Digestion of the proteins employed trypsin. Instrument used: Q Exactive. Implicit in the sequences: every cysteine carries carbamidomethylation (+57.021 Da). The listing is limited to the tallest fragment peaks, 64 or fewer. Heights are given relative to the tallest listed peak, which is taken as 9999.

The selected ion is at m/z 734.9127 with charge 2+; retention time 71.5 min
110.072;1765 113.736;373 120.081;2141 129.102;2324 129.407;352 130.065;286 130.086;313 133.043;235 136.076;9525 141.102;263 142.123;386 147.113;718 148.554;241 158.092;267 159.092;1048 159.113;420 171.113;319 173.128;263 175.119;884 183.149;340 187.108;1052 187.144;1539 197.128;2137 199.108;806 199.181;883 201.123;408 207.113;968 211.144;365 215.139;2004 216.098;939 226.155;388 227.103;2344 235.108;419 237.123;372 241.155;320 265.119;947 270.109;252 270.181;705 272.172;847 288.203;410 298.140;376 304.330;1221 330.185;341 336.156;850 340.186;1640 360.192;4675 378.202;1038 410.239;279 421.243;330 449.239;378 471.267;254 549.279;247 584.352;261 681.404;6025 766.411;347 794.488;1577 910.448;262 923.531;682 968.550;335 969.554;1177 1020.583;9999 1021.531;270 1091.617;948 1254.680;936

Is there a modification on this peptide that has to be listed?
No, nothing to report.

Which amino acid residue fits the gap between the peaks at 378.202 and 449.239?
The step is 71.037; alanine (A) has residue mass 71.037 and matches it.

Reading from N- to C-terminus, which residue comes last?
R, arginine.

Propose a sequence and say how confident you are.
ITYAPELPLAQPR - 0.99

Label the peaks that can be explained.
136.076 (immonium Y) | 158.092 (y1-NH3) | 175.119 (y1) | 183.149 (LP-CO internal) | 187.144 (a2) | 197.128 (b2-H2O) | 199.108 (PE-CO internal) | 207.113 (YA-CO internal) | 211.144 (LP internal) | 215.139 (b2) | 227.103 (PE internal) | 235.108 (YA internal) | 237.123 (TY-CO internal) | 265.119 (TY internal) | 272.172 (y2) | 298.140 (APE internal) | 336.156 (TYA internal) | 340.186 (PEL internal) | 360.192 (b3-H2O) | 378.202 (b3) | 410.239 (PLAQ internal) | 421.243 (a4) | 449.239 (b4) | 471.267 (y4) | 584.352 (y5) | 681.404 (y6) | 794.488 (y7) | 923.531 (y8) | 1020.583 (y9) | 1091.617 (y10) | 1254.680 (y11)

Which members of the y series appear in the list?
y1, y2, y4, y5, y6, y7, y8, y9, y10 and y11.